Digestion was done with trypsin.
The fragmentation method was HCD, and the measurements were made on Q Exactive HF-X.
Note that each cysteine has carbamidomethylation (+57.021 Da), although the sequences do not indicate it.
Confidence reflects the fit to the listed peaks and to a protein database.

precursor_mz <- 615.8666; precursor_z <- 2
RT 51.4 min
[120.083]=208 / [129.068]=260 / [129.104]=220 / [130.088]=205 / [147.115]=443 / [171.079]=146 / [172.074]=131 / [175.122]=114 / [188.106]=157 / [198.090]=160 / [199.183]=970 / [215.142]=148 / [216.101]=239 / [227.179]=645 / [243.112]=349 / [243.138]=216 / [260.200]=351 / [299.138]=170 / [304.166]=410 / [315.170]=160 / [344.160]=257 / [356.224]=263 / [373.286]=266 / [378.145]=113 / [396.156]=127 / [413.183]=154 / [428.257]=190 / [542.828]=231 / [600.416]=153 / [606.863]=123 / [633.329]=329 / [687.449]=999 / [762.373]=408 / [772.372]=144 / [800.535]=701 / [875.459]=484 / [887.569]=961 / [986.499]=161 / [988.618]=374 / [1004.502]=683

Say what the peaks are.
147.115: y1 +K; 260.200: y2 +L; 373.286: y3 +L; 600.416: y5 +NL; 687.449: y6 +S; 800.535: y7 +I; 887.569: y8 +S; 988.618: y9 +T; 129.068: b2 +AG; 243.112: b3 +N; 344.160: b4 +T; 129.104: y1-H2O; 130.088: y1-NH3; 542.828: y10-H2O++; 413.183: b5-H2O; 606.863: prec-H2O++; 172.074: GN internal; 188.106: NT-CO internal; 198.090: NT-H2O internal; 216.101: NT internal; 315.170: ISN internal; 428.257: ISNL internal

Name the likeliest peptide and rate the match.
1. AGNTSISNLLLK (firm, 99%)
Likely interfering peptide: LLELETLDER [z=2] - 175.122: y1; 227.179: b2; 304.166: y2; 356.224: b3; 633.329: y5; 762.373: y6; 875.459: y7; 1004.502: y8